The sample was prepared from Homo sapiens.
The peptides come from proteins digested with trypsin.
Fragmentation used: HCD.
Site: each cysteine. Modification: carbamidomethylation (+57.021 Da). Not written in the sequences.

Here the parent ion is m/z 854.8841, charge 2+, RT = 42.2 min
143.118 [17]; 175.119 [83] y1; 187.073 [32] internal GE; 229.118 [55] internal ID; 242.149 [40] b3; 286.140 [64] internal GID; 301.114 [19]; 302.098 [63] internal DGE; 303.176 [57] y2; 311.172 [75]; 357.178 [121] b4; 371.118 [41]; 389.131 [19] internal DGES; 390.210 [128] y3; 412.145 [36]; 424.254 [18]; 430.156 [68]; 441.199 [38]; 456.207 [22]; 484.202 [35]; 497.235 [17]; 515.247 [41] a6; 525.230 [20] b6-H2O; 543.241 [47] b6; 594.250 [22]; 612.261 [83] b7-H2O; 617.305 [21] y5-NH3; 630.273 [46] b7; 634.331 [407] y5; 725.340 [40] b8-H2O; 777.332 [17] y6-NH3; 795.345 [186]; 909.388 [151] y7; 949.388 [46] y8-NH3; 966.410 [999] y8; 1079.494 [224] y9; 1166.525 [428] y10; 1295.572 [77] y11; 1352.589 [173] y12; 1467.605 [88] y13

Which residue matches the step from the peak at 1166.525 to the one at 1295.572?
The step is 129.047; glutamate (E) has residue mass 129.043 and matches it.

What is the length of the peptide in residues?
16 amino acid residues.

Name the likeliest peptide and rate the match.
AGIDGESIGN[Deamidated]CPFSQR
Match probability: 99%
Runners-up: -